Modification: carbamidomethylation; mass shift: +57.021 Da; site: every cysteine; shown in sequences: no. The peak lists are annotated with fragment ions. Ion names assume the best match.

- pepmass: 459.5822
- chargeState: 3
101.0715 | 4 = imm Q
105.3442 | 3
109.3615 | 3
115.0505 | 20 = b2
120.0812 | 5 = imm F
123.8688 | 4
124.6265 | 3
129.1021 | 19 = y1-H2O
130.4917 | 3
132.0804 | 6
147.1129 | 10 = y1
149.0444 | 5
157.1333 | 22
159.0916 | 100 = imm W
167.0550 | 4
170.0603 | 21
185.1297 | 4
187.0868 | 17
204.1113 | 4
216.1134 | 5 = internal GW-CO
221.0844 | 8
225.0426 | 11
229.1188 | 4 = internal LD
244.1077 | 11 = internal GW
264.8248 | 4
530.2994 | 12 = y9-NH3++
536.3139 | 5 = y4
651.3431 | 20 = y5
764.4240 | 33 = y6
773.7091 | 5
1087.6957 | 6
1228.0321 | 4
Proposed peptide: GGWQAILDNFKK
Probability: 90%
Modifications: none
Chemical formula: C64H97N17O17
Mass error: -0.0 ppm
Share of listed intensity explained: 64%
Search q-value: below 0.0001
Residues the ladder does not order: W3-I6, N9-K11

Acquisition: Sample origin: Nitrososphaera viennensis EN76. Sample conditions: strain: EN76; material: cells; treatment: copper limitation (TETA chelator); time: 13 days; extract: TRIzol protein extract. The peptides come from proteins digested with trypsin. Data were collected on Q Exactive Plus. Peaks come from MaxQuant's processed lists, in which most multiply charged fragments are given as 1+.